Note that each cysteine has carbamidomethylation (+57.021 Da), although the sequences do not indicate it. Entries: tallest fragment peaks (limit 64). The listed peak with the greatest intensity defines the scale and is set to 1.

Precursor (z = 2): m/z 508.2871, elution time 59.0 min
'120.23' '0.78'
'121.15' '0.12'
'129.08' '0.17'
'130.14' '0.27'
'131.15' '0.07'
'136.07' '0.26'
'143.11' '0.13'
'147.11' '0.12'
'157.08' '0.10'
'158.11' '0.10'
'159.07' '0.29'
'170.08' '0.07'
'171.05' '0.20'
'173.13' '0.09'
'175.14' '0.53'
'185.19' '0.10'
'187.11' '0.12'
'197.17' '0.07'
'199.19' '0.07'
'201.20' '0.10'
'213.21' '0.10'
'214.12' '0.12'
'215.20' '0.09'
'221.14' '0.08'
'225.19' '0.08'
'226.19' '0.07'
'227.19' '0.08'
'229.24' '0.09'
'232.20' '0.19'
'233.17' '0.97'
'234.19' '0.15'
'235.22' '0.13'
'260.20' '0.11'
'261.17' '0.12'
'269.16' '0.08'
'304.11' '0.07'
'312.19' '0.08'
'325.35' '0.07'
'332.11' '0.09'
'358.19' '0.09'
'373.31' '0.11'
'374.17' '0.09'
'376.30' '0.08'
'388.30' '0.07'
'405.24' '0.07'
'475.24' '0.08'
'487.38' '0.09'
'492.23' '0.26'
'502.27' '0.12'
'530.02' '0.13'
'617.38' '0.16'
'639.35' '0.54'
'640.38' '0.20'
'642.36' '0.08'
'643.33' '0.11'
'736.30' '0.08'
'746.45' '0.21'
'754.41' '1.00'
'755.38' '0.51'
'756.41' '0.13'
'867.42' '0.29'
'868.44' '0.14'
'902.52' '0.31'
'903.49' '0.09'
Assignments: 147.11 y1; 260.20 y2; 373.31 y3; 502.27 y4; 617.38 y5; 746.45 y6; 902.52 y8; 171.05 b2; 643.33 b6; 129.08 y1-H2O; 130.14 y1-NH3; 143.11 a2; 903.49 y8 iso1
Call: LGVEDELLK (confidence 0.90)
PTMs: none | Chemical formula: C45H78N10O16 | Mass error: -0.1 ppm | Matched intensity: 18% | Backbone bonds with an ion: 8 of 8 | Neutral mass: 1014.560 Da

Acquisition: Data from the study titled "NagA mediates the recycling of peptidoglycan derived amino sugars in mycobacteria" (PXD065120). Sampled organism(s): Mycolicibacterium smegmatis. Sample conditions: material: whole cells; medium: Middlebrook 7H9; time: mid-exponential phase (OD600 0.8); genotype: wild type. enzyme=trypsin. Acquisition was done on Orbitrap Fusion. Expect fragment mass errors of up to 0.5 m/z.